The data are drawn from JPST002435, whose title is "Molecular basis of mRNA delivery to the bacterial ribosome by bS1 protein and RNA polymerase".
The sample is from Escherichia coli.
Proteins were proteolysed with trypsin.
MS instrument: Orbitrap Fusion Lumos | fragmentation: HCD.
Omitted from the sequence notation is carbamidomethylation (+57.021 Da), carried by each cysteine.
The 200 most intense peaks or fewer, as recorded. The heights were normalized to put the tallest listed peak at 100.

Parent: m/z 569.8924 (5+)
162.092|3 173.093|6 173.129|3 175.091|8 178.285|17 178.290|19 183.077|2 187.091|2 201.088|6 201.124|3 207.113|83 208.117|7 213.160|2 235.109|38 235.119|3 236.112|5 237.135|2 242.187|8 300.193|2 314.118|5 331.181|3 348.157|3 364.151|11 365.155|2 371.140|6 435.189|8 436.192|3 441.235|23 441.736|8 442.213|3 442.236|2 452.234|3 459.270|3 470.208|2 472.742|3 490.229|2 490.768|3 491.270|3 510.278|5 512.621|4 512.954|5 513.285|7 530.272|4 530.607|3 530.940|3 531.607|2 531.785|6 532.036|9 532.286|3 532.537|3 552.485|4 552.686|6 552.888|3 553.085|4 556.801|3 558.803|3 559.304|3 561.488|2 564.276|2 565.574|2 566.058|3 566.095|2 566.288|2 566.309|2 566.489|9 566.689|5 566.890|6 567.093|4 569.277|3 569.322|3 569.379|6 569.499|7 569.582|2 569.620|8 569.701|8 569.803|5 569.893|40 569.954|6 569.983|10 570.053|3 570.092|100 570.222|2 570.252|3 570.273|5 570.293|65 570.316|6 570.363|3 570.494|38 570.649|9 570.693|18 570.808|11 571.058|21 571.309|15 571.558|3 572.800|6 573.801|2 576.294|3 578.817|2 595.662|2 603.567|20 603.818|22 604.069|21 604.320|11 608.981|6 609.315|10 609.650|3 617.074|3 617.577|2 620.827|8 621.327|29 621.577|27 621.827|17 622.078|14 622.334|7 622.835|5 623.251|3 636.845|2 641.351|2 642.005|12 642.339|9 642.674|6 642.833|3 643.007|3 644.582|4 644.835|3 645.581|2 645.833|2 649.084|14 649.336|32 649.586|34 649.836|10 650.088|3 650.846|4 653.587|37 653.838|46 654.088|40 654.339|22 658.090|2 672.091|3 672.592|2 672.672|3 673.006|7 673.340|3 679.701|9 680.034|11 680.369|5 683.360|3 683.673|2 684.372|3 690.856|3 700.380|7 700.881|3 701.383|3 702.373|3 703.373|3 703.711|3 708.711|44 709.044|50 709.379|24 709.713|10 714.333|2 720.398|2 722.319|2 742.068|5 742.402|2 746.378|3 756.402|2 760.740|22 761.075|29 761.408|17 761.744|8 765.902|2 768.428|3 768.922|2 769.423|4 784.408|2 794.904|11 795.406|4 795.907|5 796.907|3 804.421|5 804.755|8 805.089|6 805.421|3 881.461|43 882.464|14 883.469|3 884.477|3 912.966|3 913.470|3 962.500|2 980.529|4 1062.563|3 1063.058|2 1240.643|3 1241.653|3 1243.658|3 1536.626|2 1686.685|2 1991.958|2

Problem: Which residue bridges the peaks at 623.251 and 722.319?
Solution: The residue mass of valine (V) is 99.068, which matches the gap of 99.068.

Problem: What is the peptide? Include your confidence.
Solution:
- SFEAMGVSLVVHPHNPYVPTSHANVR [confident]

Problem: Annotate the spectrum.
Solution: a(2) = 207.113, a(2) M+1 = 208.117, b(2) = 235.109, b(2) M+1 = 236.112, int. VSL = 300.193, int. FEA = 348.157, b(3) = 364.151, b(3) M+1 = 365.155, b(4) = 435.189, b(4) M+1 = 436.192, y(8)²⁺ = 441.235, y(8)²⁺ M+1 = 441.736, y(8)²⁺ M+2 = 442.236, y(12)³⁺ = 452.234, y(4) = 459.270, y(9)²⁺ = 490.768, y(9)²⁺ M+1 = 491.270, y(14)³⁺ = 530.272, y(14)³⁺ M+1 = 530.607, y(14)³⁺ M+2 = 530.940, y(25)⁵⁺ = 552.485, y(25)⁵⁺ M+1 = 552.686, y(25)⁵⁺ M+2 = 552.888, y(25)⁵⁺ M+3 = 553.085, prec-H2O⁵⁺ = 566.288, prec-NH3⁵⁺ = 566.489, prec-NH3⁵⁺ M+1 = 566.689, prec-NH3⁵⁺ M+2 = 566.890, prec-NH3⁵⁺ M+3 = 567.093, prec⁵⁺ = 569.893, y(16)³⁺ = 608.981, y(16)³⁺ M+1 = 609.315, y(16)³⁺ M+2 = 609.650, y(11)²⁺ = 620.827, b(6) = 623.251, y(17)³⁺ = 642.005, y(17)³⁺ M+1 = 642.339, y(17)³⁺ M+2 = 642.674, y(17)³⁺ M+3 = 643.007, y(18)³⁺ = 679.701, y(18)³⁺ M+1 = 680.034, y(18)³⁺ M+2 = 680.369, y(6) = 683.360, y(19)³⁺ = 708.711, y(19)³⁺ M+1 = 709.044, y(19)³⁺ M+2 = 709.379, y(19)³⁺ M+3 = 709.713, b(7) = 722.319, b(14)²⁺ = 746.378, y(21)³⁺ = 760.740, y(21)³⁺ M+1 = 761.075, y(21)³⁺ M+2 = 761.408, y(21)³⁺ M+3 = 761.744, y(7) = 784.408, y(14)²⁺ = 794.904, y(14)²⁺ M+1 = 795.406, y(14)²⁺ M+2 = 795.907, y(22)³⁺ = 804.421, y(22)³⁺ M+1 = 804.755, y(22)³⁺ M+2 = 805.089, y(22)³⁺ M+3 = 805.421, y(8) = 881.461, y(8) M+1 = 882.464, y(8) M+2 = 883.469, y(8) M+3 = 884.477, y(16)²⁺ = 912.966, y(16)²⁺ M+1 = 913.470, y(17)²⁺ = 962.500, y(9) = 980.529, y(19)²⁺ = 1062.563, y(19)²⁺ M+1 = 1063.058, y(11) = 1240.643, y(11) M+1 = 1241.653